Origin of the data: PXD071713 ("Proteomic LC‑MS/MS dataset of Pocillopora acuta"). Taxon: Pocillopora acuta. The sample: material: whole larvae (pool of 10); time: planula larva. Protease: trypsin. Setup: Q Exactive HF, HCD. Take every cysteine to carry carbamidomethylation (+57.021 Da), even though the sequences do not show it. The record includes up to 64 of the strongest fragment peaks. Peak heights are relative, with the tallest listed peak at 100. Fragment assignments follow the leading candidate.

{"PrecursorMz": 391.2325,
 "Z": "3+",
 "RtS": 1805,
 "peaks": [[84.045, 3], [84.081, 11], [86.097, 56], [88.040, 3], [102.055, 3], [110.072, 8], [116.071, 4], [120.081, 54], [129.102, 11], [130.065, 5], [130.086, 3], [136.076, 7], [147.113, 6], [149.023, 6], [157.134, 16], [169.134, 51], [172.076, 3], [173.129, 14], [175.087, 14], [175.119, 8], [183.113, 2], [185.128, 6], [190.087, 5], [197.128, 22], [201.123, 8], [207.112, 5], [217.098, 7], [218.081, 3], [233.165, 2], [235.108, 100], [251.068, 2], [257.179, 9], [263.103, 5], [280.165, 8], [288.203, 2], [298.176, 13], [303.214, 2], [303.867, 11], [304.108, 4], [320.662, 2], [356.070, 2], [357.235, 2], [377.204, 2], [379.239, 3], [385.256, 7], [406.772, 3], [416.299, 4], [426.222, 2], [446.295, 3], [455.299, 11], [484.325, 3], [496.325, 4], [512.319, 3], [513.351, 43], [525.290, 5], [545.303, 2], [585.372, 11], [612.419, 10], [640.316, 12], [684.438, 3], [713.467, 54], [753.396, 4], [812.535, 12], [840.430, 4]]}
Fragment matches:
147.113: y1 +K
303.214: y2 +R
416.299: y3 +L
513.351: y4 +P
257.179: y4^2
612.419: y5 +V
713.467: y6 +T
357.235: y6^2
812.535: y7 +V
406.772: y7^2
455.299: y8^2 +P
303.867: y8^3
263.103: b2 +DF
129.102: y1-H2O
130.086: y1-NH3
496.325: y4-NH3
446.295: y8-H2O^2
88.040: a1
235.108: a2
169.134: internal-PV-CO
173.129: internal-VT-CO
183.113: internal-VT-H2O
197.128: internal-PV
201.123: internal-VT
280.165: internal-PVT-H2O
298.176: internal-PVT
84.081: imm. K-NH3
86.097: imm. L/I
120.081: imm. F
Proposed peptide: DFPVTVPLRK [near certain]
PTMs: none; Chemical formula: C55H90N14O14; Monoisotopic mass: 1170.6761 Da; Precursor mass error: -0.4 ppm; Matched intensity: 75%; Cleavages seen: 8 of 9; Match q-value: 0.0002; Neutral mass: 1170.676 Da